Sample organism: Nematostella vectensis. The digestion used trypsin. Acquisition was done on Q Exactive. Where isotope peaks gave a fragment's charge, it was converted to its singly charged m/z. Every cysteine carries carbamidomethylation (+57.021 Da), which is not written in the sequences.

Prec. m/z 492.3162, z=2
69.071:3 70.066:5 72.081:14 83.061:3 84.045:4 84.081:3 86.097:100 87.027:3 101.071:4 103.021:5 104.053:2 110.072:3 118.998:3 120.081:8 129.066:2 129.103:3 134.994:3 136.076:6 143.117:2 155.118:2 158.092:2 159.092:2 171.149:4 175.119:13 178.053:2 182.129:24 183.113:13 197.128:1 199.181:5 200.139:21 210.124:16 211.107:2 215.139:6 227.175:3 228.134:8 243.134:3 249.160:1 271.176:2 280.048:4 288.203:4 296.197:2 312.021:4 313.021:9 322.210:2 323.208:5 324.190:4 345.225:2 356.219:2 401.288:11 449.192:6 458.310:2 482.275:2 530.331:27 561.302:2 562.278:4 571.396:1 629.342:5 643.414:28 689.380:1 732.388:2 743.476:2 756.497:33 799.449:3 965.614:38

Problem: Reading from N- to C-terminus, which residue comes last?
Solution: Arginine, written R.

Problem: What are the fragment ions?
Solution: [(175.119, "y(1) +R"), (288.203, "y(2) +L"), (401.288, "y(3) +L"), (530.331, "y(4) +E"), (643.414, "y(5) +I"), (322.210, "y(5)(2+)"), (756.497, "y(6) +I"), (228.134, "b(2) +QV"), (158.092, "y(1)-NH3"), (271.176, "y(2)-NH3"), (210.124, "b(2)-H2O"), (211.107, "b(2)-NH3"), (323.208, "b(3)-H2O"), (324.190, "b(3)-NH3"), (101.071, "a(1)"), (200.139, "a(2)"), (199.181, "II-CO internal"), (215.139, "IE-CO internal"), (227.175, "II internal"), (243.134, "IE internal"), (356.219, "IIE internal"), (72.081, "immonium V"), (84.045, "immonium E-H2O"), (86.097, "immonium L/I")]

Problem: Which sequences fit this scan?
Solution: QVIIELLR [very strong, 99%]

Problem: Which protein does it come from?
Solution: Importin N-terminal domain-containing protein (NEMVEDRAFT_v1g177781, A7RH01), residues 502 to 509.

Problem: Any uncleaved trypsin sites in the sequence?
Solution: The peptide contains none.

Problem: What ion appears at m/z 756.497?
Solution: That's y(6) at m/z 756.497, in other words the last 6 residues (IIELLR), charge 1+.